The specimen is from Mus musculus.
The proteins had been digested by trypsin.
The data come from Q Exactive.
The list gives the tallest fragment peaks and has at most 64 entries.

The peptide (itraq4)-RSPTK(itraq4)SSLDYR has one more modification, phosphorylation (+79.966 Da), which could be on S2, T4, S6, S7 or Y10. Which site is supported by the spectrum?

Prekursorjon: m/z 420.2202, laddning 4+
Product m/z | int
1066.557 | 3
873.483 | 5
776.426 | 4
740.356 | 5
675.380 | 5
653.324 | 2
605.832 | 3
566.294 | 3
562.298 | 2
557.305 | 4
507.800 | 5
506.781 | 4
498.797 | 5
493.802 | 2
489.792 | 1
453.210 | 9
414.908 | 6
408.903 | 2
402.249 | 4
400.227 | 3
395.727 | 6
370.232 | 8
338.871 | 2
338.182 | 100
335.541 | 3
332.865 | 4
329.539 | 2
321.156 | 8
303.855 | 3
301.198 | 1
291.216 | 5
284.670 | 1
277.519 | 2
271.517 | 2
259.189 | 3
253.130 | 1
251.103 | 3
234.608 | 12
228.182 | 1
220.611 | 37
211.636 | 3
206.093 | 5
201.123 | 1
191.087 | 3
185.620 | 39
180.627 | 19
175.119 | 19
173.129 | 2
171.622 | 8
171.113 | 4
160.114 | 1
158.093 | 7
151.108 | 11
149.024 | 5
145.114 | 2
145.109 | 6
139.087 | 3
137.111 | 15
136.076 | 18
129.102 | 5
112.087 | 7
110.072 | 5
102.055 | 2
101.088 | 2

Evidence: b2++ at 234.608, y8++ at 557.305 and y9++ at 605.832. Fits S2. Does not fit T4. What is seen for b2++ at 234.608, y8++ at 557.305 and y6+ at 740.356 fits S2 and does not fit S6. ion(s): b2++ at 234.608, y8++ at 557.305 and y6+ at 740.356 | fits: S2 | does not fit: S7. Result: site S2, (itraq4)-RS(ph)PTK(itraq4)SSLDYR.

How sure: confident
Peak identities: imm. R-NH3 at 112.087 | imm. Y at 136.076 | intact tag at 145.109 | b1++ at 151.108 | y1-NH3+ at 158.093 | int SL-CO at 173.129 | y1+ at 175.119 | b2-H3PO4++ at 185.620 | int SL at 201.123 | b2++ at 234.608 | b4-H3PO4++ at 284.670 | y2-NH3+ at 321.156 | y2+ at 338.182 | b2-H3PO4+ at 370.232 | prec-H3PO4++++ at 395.727 | y3+ at 453.210 | y7++ at 506.781 | b7-H3PO4++ at 507.800 | y8++ at 557.305 | y4+ at 566.294 | y9++ at 605.832 | y5+ at 653.324 | y6+ at 740.356